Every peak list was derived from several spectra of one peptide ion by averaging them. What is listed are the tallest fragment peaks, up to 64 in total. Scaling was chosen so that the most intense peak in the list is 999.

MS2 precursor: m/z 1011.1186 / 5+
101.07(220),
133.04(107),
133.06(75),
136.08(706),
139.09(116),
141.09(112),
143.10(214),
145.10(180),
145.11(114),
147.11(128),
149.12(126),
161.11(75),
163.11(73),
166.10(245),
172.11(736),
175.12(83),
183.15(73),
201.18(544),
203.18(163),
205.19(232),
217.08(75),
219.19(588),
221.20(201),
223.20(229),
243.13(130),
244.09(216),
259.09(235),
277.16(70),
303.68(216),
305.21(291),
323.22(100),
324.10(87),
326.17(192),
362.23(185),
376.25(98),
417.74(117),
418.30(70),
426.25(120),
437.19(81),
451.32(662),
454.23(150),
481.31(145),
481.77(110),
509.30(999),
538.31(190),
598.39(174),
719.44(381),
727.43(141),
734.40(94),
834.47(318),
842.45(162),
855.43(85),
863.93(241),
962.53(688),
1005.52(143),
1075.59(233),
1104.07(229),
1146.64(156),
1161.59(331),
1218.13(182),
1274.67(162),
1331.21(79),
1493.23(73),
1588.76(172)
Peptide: (+304.21)-GFPIDQLATDSNYLEVC(+57.02)YILLN(+0.98)GEK(+304.21)PTQEQYDEFK(+304.21) [secure, 99%]
Calculated monoisotopic mass: 5050.5566 Da
Matched intensity: 57%
Bonds covered: 18 of 34
Protein match: Citrate synthase (gltA, P0ABH7)
Residues: 71-105
Interpreted peaks: 451.32 y1 +K(+304.21), 598.39 y2 +F, 727.43 y3 +E, 842.45 y4 +D, 1005.52 y5 +Y, 1588.76 y10, 1104.07 y13 2+ +GEK(+304.21), 1161.59 y14 2+ +N(+0.98), 1218.13 y15 2+ +L, 1274.67 y16 2+ +L, 1331.21 y17 2+ +I, 362.23 b1 +(+304.21)-G, 509.30 b2 +F, 719.44 b4 +PI, 834.47 b5 +D, 962.53 b6 +Q, 1075.59 b7 +L, 1146.64 b8 +A, 481.31 a2, 217.08 int(TD), 243.13 int(LE), 244.09 int(DQ), 277.16 int(YL), 324.10 int(C(+57.02)Y), 326.17 int(PID), 437.19 int(C(+57.02)YI), 454.23 int(PIDQ), 734.40 int(N(+0.98)GEK(+304.21)), 101.07 immonium Q, 133.04 immonium C(cam), 136.08 immonium Y, 305.21 whole tag

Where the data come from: organism=Escherichia coli. Fragmentation mode: HCD.